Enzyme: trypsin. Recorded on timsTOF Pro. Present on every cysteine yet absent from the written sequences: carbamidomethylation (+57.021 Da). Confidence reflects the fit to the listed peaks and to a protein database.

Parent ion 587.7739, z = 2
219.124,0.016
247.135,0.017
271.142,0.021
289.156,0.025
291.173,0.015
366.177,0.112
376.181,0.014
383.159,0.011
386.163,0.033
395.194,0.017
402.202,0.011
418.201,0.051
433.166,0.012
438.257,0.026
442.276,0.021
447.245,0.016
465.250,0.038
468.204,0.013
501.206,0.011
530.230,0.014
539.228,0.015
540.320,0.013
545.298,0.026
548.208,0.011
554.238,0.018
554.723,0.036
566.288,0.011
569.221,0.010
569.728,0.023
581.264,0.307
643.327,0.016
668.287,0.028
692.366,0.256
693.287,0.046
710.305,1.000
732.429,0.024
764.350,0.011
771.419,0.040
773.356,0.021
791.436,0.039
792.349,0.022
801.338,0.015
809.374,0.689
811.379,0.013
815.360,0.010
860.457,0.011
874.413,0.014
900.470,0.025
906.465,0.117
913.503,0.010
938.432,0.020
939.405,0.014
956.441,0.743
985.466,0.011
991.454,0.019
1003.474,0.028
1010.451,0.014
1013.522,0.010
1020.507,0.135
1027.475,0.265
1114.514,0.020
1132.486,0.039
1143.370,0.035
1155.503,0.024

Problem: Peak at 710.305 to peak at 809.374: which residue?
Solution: Peak-to-peak difference 99.069; matches valine (V), residue mass 99.068.

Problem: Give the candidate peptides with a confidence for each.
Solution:
#1 FAFVEYENR (confident)

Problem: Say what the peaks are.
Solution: 710.305 [y5], 956.441 [y7], 809.374 [y6], 581.264 [y4], 1027.475 [y8], 366.177 [b3], 418.201 [y3], 465.250 [b4], 792.349 [y6-17], 938.432 [y7-18], 939.405 [y7-17], 1010.451 [y8-17], 376.181 [internal-FVE]

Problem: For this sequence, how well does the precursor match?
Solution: The calculated m/z equals 587.7800; accordingly, the error equals -10.4 ppm.

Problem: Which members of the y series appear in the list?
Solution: y3, y4, y5, y6, y7 and y8.

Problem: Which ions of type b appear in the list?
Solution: b3 and b4.